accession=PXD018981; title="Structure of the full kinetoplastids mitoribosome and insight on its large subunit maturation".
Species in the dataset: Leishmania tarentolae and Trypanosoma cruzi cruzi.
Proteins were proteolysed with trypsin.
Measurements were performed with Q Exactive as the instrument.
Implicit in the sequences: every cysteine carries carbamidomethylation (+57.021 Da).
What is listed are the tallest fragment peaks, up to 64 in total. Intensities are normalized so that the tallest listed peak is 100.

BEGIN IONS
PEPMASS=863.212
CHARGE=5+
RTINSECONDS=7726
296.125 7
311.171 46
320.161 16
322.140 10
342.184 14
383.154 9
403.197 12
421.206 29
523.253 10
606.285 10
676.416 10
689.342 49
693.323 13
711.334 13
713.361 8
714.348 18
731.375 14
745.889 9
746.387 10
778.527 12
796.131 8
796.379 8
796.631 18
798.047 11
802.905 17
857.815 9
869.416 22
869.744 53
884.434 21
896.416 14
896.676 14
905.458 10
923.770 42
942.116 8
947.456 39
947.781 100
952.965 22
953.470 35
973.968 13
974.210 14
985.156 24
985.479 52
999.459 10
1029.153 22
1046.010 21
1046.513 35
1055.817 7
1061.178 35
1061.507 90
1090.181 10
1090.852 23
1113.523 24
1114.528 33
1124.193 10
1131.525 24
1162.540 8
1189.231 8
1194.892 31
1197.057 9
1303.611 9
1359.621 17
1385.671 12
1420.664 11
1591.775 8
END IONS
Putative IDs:
1. VGYTPVNPDTSPMLAYSQYHWHYNLPQGMERPHGVNR, 90%
Intensity explained: 62%; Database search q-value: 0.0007; Neutral mass: 4311.024 Da; Cleavage: one end was not made by the enzyme; Order not fixed by the main ion series: V1-Y3, P5-N7, P8-T10, P12-M13, S17-Y19, P26-R37
Peak annotations:
311.171	int. PVN
320.161	b3
322.140	int. GYT
342.184	int. PML
403.197	b4-H2O
421.206	b4
523.253	int. PVNPD
689.342	y12 2+
713.361	b7-H2O
714.348	b7-NH3
731.375	b7
745.889	y13 2+
746.387	y13 2+ M+1
802.905	y14 2+
869.416	y21 3+
869.744	y21 3+ M+1
884.434	y15 2+
923.770	y22 3+
947.456	y23 3+
952.965	y16 2+
953.470	y16 2+ M+1
985.156	y24 3+
1046.010	y17 2+
1046.513	y17 2+ M+1
1061.178	y26 3+
1061.507	y26 3+ M+1
1090.181	y27 3+
1113.523	b11-H2O
1114.528	y18 2+
1131.525	b11
1303.611	y21 2+
1359.621	b13
1420.664	y23 2+